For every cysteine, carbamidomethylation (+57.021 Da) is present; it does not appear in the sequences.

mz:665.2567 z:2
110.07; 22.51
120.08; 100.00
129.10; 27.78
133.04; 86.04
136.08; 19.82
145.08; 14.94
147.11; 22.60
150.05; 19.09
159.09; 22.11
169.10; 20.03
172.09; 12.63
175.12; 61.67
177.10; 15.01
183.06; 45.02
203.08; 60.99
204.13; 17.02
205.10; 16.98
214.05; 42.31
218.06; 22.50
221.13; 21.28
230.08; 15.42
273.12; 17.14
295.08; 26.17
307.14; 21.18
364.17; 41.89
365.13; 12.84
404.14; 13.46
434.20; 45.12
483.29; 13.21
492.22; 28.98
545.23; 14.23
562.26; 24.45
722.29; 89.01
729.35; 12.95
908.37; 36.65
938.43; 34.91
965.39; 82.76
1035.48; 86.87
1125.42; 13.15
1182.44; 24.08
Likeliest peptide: FGCGWCQGSDR [99%]
Explained intensity: 53% | Bond coverage: 8 of 10
Fragment matches:
175.12  y1+
434.20  y4+
562.26  y5+
722.29  y6+
908.37  y7+
965.39  y8+
1125.42  y9+
1182.44  y10+
205.10  b2+
365.13  b3+
273.12  y2-NH3+
545.23  y5-NH3+
404.14  b4-H2O+
177.10  a2+
218.06  internal GC
120.08  Imm-F
133.04  Imm-C(cam)
159.09  Imm-W

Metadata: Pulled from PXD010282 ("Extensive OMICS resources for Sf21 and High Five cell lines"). The study covers Spodoptera frugiperda and Trichoplusia ni. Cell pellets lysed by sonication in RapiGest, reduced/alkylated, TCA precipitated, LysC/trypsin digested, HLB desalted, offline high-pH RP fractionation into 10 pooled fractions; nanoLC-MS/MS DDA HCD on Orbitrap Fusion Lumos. Sample conditions: strain: Sf21; material: cells; extract: tryptic peptides, high pH reversed-phase prefractionated; method: MaxQuant Andromeda peak list, HCD FTMS. The peptides come from proteins digested with trypsin. Peaks come from MaxQuant's processed lists, in which most multiply charged fragments are given as 1+.